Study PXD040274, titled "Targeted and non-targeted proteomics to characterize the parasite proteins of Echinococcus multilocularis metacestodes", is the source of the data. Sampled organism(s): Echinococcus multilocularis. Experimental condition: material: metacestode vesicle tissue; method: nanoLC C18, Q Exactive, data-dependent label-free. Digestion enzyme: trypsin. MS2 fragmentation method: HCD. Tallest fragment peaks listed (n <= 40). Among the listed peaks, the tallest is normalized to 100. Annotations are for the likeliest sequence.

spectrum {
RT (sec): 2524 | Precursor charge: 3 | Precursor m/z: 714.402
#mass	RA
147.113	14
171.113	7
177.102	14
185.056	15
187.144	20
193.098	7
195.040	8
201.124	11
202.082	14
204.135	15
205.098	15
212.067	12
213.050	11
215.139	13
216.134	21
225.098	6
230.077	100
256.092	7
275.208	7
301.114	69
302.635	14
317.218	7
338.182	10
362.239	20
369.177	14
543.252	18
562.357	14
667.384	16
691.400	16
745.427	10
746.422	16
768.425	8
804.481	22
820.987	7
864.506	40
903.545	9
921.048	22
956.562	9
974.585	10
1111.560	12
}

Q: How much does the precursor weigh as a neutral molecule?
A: 2140.184 Da, i.e. (m/z − 1.00728) × 3.

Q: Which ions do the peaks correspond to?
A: 147.113 [y(1)], 275.208 [y(2)], 362.239 [y(3)], 562.357 [y(5)], 691.400 [y(6)], 804.481 [y(7)], 903.545 [y(8)], 974.585 [y(9)], 820.987 [y(15)^2+], 864.506 [y(16)^2+], 921.048 [y(17)^2+], 956.562 [y(18)^2+], 230.077 [b(2)], 301.114 [b(3)], 212.067 [b(2)-H2O], 213.050 [b(2)-NH3], 202.082 [a(2)], 171.113 [internal-VA], 201.124 [internal-LS], 216.134 [internal-SK]

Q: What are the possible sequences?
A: DNALSNSRPIVAVLESISKK (confidence 99%)

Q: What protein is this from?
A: Fimbrin (EmuJ_000786800, A0A068Y664), residues 535 to 554.

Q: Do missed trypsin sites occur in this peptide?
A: 1 in total, after K19.

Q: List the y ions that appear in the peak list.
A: y1, y2, y3, y5, y6, y7, y8, y9, y15, y16, y17 and y18.

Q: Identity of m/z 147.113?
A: What appears at m/z 147.113 is y(1), namely the last residue (K), charge 1+.